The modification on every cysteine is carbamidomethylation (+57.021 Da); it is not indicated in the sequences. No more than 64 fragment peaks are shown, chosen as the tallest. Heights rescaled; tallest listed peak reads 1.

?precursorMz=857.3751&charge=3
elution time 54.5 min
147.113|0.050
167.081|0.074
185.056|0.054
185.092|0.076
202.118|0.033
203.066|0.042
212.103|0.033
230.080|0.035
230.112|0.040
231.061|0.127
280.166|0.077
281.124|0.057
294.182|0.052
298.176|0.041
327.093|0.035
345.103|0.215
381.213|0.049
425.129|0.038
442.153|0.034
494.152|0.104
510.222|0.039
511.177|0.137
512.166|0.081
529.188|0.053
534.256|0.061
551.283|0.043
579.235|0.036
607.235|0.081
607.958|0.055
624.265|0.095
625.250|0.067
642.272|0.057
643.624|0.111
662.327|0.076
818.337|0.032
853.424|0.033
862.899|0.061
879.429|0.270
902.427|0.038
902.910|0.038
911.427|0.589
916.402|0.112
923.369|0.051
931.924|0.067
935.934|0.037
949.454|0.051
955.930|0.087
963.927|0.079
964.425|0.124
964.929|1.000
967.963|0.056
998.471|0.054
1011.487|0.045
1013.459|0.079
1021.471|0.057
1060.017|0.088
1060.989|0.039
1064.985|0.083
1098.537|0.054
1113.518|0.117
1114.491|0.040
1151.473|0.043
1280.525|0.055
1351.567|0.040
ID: DDNPSLPPFERPEAEAM(+31.99)CTSFK - 0.35
Fragment ions:
147.113 → y1
167.081 → int(PS-18)
185.092 → int(PS)
203.066 → a2
212.103 → int(NP)
231.061 → b2
280.166 → int(PSL-18)
294.182 → y2
298.176 → int(PSL)
327.093 → b3-18
345.103 → b3
381.213 → y3
425.129 → b4-17
442.153 → b4
511.177 → b5-18
512.166 → b5-17
529.188 → b5
624.265 → b6-18
625.250 → b6-17
642.272 → b6
916.402 → y15(2+)
964.929 → b17(2+)
1021.471 → y17(2+)
1064.985 → y18(2+)
1113.518 → y19(2+)

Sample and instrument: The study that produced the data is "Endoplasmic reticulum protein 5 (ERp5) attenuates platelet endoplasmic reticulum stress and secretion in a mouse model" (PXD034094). Sample from Mus musculus. Washed mouse platelets stimulated with thrombin (0.5 U/ml, 5 min); releasate and pellet lysed in SDC, reduced, alkylated, trypsin-digested, StageTip cleanup; nanoLC C18 50 cm, 70 min gradient, Orbitrap DDA top-20 HCD. Conditions of this sample: genotype: wild type; material: platelet releasate; treatment: thrombin 0.5 U/ml; time: 5 min; sex: male. Enzyme used for proteolysis: trypsin. MS/MS on Q Exactive HF, fragmentation by HCD.